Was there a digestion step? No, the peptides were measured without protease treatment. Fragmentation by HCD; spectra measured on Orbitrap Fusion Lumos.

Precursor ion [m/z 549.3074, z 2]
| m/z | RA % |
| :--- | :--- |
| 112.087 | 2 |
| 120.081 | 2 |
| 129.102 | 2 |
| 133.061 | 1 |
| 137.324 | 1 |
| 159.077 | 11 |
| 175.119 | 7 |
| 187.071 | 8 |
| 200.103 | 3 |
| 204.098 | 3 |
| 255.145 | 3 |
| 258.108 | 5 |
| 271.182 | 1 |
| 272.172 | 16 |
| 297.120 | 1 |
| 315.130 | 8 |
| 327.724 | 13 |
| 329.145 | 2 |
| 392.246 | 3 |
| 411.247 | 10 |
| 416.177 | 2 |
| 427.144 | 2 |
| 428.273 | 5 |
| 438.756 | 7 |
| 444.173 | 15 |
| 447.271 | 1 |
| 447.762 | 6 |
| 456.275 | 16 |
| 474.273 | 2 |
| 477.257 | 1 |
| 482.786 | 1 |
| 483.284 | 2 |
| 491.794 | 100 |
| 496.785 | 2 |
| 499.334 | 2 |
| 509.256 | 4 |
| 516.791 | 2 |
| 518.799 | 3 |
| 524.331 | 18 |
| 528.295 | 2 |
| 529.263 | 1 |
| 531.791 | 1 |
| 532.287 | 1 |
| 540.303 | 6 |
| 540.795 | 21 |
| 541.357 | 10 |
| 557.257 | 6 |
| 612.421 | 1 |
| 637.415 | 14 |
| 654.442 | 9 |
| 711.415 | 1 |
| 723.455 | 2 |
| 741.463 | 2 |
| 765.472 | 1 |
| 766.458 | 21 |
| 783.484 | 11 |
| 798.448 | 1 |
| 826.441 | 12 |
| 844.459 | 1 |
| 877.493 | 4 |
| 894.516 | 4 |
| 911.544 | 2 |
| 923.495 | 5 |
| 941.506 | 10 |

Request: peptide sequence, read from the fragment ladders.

The neutral mass calculated from the precursor m/z 549.3074 and charge 2+ is 1096.600 Da.

Reading the y ions from the C-terminus, with water plus a proton (19.018) as the start:
y1 175.119: +156.101 = R
y2 272.172: +97.053 = P
y3 428.273: +156.101 = R
y4 541.357: +113.084 = L/I
y5 654.442: +113.085 = L/I
y6 783.484: +129.042 = E
y7 911.544: +128.060 = Q
Between the last y ion and the whole peptide (MH+): 186.06 = a mass that would fit W, or A + D, or E + G

The b series goes from the N-terminus, and its starting value is a proton (1.007):
b 187.071: +186.064 = a mass that would fit W, or A + D, or E + G
b 315.130: +128.059 = Q
b 444.173: +129.043 = E
b 557.257: +113.084 = L/I
b 826.441: +269.184 = a mass that would fit L/I + R
b 923.495: +97.054 = P
Last b ion to MH+ minus water: 156.10 = R

Result: <gap 186.064>QELLRPR, incomplete where a mass is shown. Mass does not tell L from I, so L stands for either.

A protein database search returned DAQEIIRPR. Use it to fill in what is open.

DA accounts for the 186.064 gap (calc. 186.064).
Calculated mass 1096.599 Da; observed 1096.600 Da.

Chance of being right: 0.99
Explained peaks: 491.79 -> y8(2+) | 766.46 -> y6-NH3 | 540.80 -> prec-NH3(2+) | 524.33 -> y4-NH3 | 456.28 -> y7(2+) | 272.17 -> y2 | 444.17 -> b4 | 637.42 -> y5-NH3 | 327.72 -> y5(2+) | 826.44 -> b7 | 783.48 -> y6 | 159.08 -> a2 | 541.36 -> y4 | 411.25 -> y3-NH3 | 654.44 -> y5 | 315.13 -> b3 | 187.07 -> b2 | 175.12 -> y1 | 540.30 -> prec-H2O(2+) | 557.26 -> b5 | 447.76 -> y7-NH3(2+) | 258.11 -> internal-QE | 923.50 -> b8 | 428.27 -> y3 | 894.52 -> y7-NH3 | 255.15 -> y2-NH3 | 392.25 -> y6(2+) | 200.10 -> internal-AQ | 911.54 -> y7 | 329.15 -> internal-AQE | 483.28 -> y8-NH3(2+) | 416.18 -> a4 | 427.14 -> b4-NH3 | 112.09 -> Imm-R-NH3 | 798.45 -> a7 | 529.26 -> a5 | 447.27 -> y7-H2O(2+) | 482.79 -> y8-H2O(2+) | 297.12 -> b3-H2O | 271.18 -> y4(2+) | 765.47 -> y6-H2O